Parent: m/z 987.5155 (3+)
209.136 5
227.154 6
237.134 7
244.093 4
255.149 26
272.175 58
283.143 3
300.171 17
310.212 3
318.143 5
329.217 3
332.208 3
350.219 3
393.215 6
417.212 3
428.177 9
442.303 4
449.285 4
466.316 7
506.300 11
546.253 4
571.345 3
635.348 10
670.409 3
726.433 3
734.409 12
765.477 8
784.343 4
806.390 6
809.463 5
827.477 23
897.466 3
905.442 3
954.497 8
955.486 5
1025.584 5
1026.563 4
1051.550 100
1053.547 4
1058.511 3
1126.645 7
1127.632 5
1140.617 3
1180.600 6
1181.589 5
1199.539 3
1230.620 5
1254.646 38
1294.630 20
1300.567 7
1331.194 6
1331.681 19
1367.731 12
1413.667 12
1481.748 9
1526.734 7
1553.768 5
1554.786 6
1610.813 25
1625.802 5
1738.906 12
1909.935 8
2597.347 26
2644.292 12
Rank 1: WLPVLRPYTPTNDLNEPGYVELM(ox)VK (99%)
Formula: C137H210N32O39S
Monoisotopic mass: 2959.5154 Da
Precursor error: +3.1 ppm
Intensity explained: 56%
Bond coverage: 13 of 24
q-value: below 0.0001
Protein: NADH-cytochrome b5 reductase (SMACR_03076, A0A8S8ZR34)
Protein positions: 127-151
Measured neutral mass: 2959.525 Da
Order not shown by the fragments: W1-L2, P3-R6, P7-Y8, P10-L14, M23-K25
Ion assignments:
209.136 5 ?
227.154 6 ?
237.134 7 ?
244.093 4 internal NE
255.149 26 ?
272.175 58 a2
283.143 3 ?
300.171 17 b2
310.212 3 internal LPV
318.143 5 internal PGY
329.217 3 y3-CH4SO
332.208 3 ?
350.219 3 ?
393.215 6 y3
417.212 3 internal PGYV
428.177 9 internal PTND
442.303 4 y4-CH4SO
449.285 4 ?
466.316 7 internal PVLR
506.300 11 y4
546.253 4 internal PGYVE
571.345 3 y5-CH4SO
635.348 10 y5
670.409 3 y6-CH4SO
726.433 3 internal PVLRPY
734.409 12 y6
765.477 8 b6
784.343 4 ?
806.390 6 ?
809.463 5 ?
827.477 23 ?
897.466 3 y7
905.442 3 ?
954.497 8 y8
955.486 5 b16(2+)
1025.584 5 b8
1026.563 4 ?
1051.550 100 y9
1053.547 4 ?
1058.511 3 ?
1126.645 7 b9
1127.632 5 ?
1140.617 3 ?
1180.600 6 y10
1181.589 5 ?
1199.539 3 ?
1230.620 5 ?
1254.646 38 ?
1294.630 20 y11
1300.567 7 ?
1331.194 6 y23(2+)
1331.681 19 ?
1367.731 12 ?
1413.667 12 ?
1481.748 9 ?
1526.734 7 ?
1553.768 5 ?
1554.786 6 ?
1610.813 25 ?
1625.802 5 ?
1738.906 12 ?
1909.935 8 ?
2597.347 26 y23-CH4SO
2644.292 12 y23-NH3

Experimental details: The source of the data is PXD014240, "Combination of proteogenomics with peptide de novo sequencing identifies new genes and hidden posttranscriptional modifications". The origin of the sample is Sordaria macrospora. Sample conditions: strain: R19027 (wild type); genotype: wild type; genome: PRJNA391581; material: mycelium; time: 7 days; medium: BMM liquid medium; method: trypsin digestion, pH 8. Digestion was done with trypsin.